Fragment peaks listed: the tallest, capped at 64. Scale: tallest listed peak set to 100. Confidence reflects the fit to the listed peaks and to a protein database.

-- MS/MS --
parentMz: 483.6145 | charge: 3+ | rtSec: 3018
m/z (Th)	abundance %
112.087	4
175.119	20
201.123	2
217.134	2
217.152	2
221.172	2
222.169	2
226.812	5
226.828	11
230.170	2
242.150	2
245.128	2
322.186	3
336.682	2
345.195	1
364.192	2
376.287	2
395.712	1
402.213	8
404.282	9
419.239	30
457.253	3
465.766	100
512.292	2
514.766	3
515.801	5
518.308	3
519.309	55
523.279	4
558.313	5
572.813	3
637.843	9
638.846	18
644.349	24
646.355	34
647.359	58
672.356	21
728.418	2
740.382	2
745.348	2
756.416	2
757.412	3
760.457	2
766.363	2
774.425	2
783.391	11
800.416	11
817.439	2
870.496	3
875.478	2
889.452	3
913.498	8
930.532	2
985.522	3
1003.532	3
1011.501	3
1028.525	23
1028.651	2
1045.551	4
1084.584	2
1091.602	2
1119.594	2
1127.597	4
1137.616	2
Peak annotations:
465.766 → y7^2
519.309 → b2
419.239 → y3
1028.525 → y8-17
672.356 → y5-17
175.119 → y1
800.416 → y6-17
404.282 → b1
402.213 → y3-17
913.498 → y7-17
558.313 → y4-17
515.801 → b6^2
1045.551 → y8
112.087 → Imm-R-17
523.279 → y8^2
514.766 → y8-17^2
457.253 → y7-17^2
322.186 → y2
760.457 → b4
930.532 → y7
512.292 → LQNR internal
217.134 → PF-28 internal
817.439 → y6
242.150 → LQ internal
376.287 → a1
245.128 → PF internal
336.682 → y5-17^2
345.195 → y5^2
Sequence: [TMTpro]-VDLQNRPFR
Confidence: 99%
Theoretical neutral mass: 1447.8220 Da
Mass error: -0.3 ppm
Explained intensity: 59%
Bonds covered: 7 of 8
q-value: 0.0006
Measured neutral mass: 1447.822 Da
Residues whose order the peaks leave open: N5-R6

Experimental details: The proteins were cleaved with trypsin. The measurements were made on Orbitrap Fusion Lumos.